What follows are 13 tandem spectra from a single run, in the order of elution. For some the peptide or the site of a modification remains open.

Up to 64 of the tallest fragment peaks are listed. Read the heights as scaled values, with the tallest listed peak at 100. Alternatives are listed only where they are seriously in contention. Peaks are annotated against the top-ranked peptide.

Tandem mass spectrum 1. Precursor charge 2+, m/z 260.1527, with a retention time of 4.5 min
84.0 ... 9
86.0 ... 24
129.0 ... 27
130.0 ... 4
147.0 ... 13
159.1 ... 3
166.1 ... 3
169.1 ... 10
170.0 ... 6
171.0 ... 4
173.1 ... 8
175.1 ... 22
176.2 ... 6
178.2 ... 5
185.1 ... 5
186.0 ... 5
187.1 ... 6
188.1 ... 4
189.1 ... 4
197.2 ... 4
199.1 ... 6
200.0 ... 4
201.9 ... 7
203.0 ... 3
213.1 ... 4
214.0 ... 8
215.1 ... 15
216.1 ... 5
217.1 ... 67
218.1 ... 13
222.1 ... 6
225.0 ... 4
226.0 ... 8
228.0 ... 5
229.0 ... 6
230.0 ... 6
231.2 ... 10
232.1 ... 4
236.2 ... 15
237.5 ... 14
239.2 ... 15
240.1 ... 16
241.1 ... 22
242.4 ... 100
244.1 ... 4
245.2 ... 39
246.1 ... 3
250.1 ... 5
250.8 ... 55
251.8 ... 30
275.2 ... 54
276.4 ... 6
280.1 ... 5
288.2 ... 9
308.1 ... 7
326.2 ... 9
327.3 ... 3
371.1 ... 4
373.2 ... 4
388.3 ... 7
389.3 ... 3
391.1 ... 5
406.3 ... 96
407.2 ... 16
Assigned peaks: none
Sequence: not identified

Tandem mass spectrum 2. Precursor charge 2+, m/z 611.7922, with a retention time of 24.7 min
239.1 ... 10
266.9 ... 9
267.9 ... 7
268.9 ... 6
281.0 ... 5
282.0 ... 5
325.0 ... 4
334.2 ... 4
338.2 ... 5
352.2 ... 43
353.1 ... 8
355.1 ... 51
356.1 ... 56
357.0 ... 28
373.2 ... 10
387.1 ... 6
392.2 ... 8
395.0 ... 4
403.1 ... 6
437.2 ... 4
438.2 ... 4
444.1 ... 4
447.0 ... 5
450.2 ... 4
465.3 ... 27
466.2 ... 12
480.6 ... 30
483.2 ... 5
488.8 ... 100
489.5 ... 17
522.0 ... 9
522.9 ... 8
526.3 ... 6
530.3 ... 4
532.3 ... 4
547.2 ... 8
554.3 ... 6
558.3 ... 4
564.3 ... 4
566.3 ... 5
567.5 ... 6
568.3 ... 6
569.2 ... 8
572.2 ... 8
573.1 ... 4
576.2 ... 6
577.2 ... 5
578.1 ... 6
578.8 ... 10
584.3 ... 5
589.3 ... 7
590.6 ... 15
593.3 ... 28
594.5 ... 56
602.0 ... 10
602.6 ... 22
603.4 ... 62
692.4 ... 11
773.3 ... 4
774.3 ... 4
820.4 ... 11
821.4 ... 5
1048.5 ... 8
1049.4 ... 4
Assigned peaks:
y3	450.2
y4	564.3
y6	692.4
y7	820.4
y8++	488.8
b3	403.1
b7	773.3
b9	1048.5
y4-NH3	547.2
parent-H2O++	602.6
y7 isotope	821.4
b9 isotope	1049.4
Sequence: MDRQGANFQR, 65%

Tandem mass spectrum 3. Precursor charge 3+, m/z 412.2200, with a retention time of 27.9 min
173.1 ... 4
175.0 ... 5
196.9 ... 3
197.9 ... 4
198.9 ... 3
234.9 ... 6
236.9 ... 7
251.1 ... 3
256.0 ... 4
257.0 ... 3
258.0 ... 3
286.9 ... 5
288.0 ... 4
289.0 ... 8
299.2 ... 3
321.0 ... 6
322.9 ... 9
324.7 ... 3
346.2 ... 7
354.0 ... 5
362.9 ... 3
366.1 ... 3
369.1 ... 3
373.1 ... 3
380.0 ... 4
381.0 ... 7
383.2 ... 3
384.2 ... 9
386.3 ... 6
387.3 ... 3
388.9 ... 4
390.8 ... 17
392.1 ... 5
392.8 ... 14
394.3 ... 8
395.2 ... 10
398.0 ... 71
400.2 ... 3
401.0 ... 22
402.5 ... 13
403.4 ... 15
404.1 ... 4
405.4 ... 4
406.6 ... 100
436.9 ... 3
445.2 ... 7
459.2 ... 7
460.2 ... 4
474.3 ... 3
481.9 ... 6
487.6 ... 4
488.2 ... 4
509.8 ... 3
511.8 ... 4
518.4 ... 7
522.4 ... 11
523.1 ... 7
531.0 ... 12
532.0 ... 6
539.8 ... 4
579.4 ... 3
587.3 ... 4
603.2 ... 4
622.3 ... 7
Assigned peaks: none
Sequence: no reliable match

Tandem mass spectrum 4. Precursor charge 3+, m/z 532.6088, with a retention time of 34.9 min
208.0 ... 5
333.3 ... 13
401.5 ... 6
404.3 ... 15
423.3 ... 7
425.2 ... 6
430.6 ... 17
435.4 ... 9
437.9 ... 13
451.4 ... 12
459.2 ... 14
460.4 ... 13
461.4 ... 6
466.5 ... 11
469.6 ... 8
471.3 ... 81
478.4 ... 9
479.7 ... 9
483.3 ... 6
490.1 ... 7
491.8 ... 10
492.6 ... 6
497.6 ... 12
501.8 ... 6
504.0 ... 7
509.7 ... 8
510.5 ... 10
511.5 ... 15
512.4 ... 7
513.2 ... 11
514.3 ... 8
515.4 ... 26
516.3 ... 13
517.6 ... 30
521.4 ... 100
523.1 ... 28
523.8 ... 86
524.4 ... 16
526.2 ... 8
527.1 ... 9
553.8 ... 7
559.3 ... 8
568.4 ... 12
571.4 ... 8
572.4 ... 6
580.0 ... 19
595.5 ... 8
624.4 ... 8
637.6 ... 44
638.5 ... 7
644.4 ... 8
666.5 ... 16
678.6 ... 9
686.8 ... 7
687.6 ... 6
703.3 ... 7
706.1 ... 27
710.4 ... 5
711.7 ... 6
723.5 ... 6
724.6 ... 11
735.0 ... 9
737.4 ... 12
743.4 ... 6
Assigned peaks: none
Sequence: no confident match

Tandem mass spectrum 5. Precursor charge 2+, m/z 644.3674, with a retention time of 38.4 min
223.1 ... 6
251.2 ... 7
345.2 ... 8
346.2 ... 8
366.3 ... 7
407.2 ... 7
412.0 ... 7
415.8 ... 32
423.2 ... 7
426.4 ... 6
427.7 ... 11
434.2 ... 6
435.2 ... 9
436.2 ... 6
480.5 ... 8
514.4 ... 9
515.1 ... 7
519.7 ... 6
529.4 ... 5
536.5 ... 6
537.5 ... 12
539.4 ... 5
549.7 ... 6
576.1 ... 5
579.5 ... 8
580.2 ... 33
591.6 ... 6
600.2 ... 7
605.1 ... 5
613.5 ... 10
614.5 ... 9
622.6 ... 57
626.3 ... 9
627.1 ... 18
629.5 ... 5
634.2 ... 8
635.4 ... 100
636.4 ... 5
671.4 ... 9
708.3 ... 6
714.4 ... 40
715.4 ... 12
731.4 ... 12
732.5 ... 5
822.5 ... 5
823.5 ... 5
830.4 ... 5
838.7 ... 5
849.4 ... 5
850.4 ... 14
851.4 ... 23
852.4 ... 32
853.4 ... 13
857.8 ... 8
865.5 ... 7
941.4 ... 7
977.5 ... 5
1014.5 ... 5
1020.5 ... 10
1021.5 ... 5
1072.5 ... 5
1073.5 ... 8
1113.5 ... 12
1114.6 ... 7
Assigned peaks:
y6	731.4
y6++	366.3
y7	830.4
y7++	415.8
y8++	480.5
y9	1073.5
y9++	537.5
b9	1014.5
b10	1113.5
y6-NH3	714.4
b5-H2O	539.4
b8-H2O	849.4
b8-NH3	850.4
a6	626.3
parent-H2O++	635.4
y6-NH3 isotope	715.4
y6 isotope	732.5
b10 isotope	1114.6
Sequence: TLNEVPGRFVR, 90%
Theoretical neutral mass: 1286.7095 Da

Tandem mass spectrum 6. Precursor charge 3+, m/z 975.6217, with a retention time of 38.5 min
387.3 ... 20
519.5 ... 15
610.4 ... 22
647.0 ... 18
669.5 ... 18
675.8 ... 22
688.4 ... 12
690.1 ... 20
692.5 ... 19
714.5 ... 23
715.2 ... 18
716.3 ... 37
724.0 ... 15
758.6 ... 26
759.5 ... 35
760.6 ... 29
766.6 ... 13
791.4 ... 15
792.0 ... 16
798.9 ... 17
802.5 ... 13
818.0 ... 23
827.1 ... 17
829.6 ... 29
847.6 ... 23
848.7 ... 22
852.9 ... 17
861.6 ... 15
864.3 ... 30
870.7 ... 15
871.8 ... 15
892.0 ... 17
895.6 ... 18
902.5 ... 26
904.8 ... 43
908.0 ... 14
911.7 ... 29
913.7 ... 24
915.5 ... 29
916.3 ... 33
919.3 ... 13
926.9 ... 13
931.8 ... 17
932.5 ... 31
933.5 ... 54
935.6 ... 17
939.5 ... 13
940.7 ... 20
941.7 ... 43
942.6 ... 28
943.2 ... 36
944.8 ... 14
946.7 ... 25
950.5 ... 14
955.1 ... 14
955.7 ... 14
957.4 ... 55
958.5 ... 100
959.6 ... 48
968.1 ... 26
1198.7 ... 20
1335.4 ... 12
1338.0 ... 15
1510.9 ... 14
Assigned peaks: none
Sequence: none found

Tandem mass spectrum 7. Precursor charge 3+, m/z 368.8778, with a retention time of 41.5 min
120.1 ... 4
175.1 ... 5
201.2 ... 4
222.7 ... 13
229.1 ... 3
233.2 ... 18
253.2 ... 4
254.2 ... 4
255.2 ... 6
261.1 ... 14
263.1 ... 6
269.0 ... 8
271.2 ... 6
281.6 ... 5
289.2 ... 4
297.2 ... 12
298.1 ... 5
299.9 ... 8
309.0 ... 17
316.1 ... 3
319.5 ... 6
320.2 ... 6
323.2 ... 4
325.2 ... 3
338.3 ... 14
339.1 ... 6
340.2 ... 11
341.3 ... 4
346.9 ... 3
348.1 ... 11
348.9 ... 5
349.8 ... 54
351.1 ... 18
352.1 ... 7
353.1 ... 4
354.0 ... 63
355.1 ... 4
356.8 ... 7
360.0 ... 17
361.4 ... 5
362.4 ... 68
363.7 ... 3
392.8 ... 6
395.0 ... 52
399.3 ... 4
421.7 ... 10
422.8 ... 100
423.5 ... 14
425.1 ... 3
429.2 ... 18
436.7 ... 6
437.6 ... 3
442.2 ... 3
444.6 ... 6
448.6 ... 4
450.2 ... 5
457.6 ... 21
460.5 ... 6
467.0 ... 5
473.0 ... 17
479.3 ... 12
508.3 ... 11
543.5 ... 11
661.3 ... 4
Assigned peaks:
y1	175.1
y3++	222.7
y5++	309.0
y7++	422.8
y8++	479.3
b2	261.1
b6	661.3
a2	233.2
Sequence: FLVEGDLRR, 60%

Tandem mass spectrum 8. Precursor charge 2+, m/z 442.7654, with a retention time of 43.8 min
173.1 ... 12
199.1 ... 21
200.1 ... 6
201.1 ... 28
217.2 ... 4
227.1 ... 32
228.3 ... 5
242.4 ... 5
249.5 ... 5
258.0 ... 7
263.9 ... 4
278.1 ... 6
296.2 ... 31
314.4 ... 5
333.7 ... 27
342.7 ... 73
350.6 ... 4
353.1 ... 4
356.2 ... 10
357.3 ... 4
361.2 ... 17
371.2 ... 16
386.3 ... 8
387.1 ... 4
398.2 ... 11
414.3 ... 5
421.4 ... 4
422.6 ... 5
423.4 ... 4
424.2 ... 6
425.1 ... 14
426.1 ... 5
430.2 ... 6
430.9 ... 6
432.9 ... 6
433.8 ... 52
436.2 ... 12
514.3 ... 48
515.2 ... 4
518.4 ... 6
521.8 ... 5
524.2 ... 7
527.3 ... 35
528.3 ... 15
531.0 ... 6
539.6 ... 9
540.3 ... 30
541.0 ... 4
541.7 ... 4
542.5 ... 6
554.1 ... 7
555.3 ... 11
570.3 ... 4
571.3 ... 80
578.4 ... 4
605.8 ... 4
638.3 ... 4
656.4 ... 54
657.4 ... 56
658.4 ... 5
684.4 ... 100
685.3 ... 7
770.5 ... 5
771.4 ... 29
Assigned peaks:
y4	514.3
y5	571.3
y6	684.4
y6++	342.7
y7	771.4
b2	201.1
b4	371.2
y6-H2O++	333.7
b3-H2O	296.2
a2	173.1
parent-H2O++	433.8
y4 isotope	515.2
y6 isotope	685.3
Sequence: ISLGPLER, 70%

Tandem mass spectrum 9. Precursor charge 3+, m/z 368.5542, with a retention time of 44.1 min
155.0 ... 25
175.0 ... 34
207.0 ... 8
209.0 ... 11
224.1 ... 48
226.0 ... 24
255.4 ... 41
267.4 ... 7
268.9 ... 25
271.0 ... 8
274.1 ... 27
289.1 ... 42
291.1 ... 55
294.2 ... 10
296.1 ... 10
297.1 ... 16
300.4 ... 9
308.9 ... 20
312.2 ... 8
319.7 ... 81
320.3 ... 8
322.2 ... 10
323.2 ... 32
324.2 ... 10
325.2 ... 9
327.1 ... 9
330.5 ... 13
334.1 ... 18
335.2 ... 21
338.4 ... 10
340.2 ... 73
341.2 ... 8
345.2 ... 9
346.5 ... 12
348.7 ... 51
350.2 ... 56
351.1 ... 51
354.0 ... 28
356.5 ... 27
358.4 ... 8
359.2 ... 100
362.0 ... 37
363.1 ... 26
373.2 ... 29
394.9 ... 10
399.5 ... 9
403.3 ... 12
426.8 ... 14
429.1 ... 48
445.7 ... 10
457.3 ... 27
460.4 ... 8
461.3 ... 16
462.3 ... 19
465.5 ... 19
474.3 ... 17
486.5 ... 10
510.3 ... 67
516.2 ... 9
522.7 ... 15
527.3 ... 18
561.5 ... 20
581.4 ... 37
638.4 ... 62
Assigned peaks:
y1	175.0
y4++	289.1
y5++	354.0
y8++	474.3
b3	327.1
b5	527.3
y3-H2O	460.4
b8++ or y8-H2O++	465.5
Sequence: RGLAEVFRR, 80%

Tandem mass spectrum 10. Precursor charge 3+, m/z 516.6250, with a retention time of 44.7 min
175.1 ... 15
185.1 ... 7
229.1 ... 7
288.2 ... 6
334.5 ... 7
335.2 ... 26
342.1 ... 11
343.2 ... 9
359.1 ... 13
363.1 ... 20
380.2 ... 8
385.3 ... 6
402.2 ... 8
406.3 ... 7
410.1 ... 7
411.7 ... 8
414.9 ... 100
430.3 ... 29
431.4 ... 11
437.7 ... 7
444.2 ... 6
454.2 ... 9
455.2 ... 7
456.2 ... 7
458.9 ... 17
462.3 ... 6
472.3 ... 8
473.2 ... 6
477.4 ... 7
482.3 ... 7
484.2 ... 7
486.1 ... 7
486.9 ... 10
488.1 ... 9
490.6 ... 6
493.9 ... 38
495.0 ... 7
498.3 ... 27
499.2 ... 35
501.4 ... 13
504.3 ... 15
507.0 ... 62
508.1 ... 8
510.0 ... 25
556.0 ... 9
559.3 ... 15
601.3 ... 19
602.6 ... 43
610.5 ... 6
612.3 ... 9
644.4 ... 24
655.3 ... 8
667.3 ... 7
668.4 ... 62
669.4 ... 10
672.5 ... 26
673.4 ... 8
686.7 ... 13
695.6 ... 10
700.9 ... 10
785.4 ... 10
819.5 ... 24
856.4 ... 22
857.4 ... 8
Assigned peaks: none
Sequence: no peptide assigned

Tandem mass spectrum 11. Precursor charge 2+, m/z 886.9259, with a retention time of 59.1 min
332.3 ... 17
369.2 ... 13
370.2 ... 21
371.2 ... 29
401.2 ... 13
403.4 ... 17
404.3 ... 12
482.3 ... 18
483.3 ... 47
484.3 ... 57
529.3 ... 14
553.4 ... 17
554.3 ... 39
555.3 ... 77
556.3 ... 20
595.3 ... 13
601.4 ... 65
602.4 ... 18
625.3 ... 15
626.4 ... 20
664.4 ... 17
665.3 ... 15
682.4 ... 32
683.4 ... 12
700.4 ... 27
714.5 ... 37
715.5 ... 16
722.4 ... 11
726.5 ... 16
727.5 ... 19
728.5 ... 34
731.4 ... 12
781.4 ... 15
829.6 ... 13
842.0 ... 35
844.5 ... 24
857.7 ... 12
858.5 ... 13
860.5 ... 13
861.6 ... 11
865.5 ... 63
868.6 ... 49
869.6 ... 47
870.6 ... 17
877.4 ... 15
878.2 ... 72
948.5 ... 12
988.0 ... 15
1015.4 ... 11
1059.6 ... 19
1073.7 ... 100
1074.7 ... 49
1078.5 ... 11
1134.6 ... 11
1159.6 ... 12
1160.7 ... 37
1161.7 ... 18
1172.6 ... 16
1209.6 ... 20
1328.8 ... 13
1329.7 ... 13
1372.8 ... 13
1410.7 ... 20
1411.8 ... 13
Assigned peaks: none
Sequence: no confident match

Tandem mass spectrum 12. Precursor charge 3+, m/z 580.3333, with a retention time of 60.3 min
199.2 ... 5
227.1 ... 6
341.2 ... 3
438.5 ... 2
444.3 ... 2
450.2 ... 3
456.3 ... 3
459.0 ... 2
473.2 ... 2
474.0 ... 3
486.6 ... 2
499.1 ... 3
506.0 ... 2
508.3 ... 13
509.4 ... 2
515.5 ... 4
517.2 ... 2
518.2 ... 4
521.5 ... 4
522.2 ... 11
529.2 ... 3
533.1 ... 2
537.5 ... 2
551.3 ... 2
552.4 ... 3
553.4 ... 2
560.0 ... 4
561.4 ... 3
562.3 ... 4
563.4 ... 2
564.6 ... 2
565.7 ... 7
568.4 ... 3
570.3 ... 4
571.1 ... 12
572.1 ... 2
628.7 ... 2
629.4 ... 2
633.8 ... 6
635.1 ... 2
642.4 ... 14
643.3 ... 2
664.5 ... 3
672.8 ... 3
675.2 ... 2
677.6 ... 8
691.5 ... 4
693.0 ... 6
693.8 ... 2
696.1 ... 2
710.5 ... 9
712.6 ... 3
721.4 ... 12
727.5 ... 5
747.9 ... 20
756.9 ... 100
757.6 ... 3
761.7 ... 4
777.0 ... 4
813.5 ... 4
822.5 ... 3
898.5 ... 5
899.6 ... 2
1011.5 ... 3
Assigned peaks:
y12++	642.4
y13++	693.0
y14++	721.4
y15++	756.9
y16++	813.5
b2	227.1
b5	456.3
y15-H2O++	747.9
a2	199.2
Sequence: LLAGTPASAIDAVIRDR, 90%
Theoretical neutral mass: 1737.9737 Da

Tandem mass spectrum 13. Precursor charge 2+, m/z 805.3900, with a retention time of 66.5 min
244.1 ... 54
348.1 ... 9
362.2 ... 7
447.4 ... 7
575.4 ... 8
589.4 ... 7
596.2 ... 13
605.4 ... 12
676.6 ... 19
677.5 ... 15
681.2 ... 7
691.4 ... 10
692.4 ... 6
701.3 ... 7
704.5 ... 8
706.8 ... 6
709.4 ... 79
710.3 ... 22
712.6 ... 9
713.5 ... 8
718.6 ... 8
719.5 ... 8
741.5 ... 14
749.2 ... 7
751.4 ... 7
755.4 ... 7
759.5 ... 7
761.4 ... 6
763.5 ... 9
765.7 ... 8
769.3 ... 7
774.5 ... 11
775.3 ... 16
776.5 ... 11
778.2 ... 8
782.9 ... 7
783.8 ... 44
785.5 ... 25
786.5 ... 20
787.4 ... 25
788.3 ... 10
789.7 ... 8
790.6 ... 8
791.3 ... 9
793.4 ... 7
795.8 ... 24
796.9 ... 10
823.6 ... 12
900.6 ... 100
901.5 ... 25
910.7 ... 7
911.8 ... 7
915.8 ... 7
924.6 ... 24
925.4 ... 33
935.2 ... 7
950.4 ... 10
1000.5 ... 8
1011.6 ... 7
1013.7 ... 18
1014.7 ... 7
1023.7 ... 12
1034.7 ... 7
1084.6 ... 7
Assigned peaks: none
Sequence: none found

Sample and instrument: Sample species: Acidithiobacillus caldus. Protein digestion was performed with trypsin. These are CID spectra acquired on LTQ Orbitrap Elite. Fragment tolerance: 0.5 m/z.